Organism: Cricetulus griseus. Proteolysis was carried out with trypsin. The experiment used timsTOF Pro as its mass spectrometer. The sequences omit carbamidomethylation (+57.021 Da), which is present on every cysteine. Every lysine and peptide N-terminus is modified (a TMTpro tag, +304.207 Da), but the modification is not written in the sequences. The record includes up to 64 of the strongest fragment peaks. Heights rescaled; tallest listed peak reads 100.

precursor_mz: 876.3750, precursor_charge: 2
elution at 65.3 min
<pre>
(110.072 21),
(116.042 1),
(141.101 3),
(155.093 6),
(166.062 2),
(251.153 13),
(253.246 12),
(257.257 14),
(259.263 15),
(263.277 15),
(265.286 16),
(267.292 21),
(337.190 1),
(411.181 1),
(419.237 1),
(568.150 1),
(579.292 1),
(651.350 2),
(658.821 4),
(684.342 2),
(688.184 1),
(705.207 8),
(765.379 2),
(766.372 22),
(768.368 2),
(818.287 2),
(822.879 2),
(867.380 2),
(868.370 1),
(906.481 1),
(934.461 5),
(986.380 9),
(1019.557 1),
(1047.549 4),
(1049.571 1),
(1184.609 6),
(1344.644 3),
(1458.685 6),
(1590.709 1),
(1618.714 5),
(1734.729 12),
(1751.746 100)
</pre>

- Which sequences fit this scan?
  SCVDPALHCNCD
How sure: firm

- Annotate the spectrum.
  H immonium = 110.072, internal LHC = 411.181, y4 = 568.150, b3 = 651.350, y5-NH3 = 688.184, y5 = 705.207, b4 = 766.372, y6 = 818.287, p-H2O^2 = 867.380, b6 = 934.461, y8 = 986.380, a7 = 1019.557, b7 = 1047.549, b8 = 1184.609, b9 = 1344.644, b10 = 1458.685, a11 = 1590.709, b11 = 1618.714, p = 1751.746

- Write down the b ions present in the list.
  b3, b4, b6, b7, b8, b9, b10 and b11.

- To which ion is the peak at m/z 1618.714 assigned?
  The ion at m/z 1618.714 is b11, corresponding to the first 11 residues (SCVDPALHCNC), charge 1+.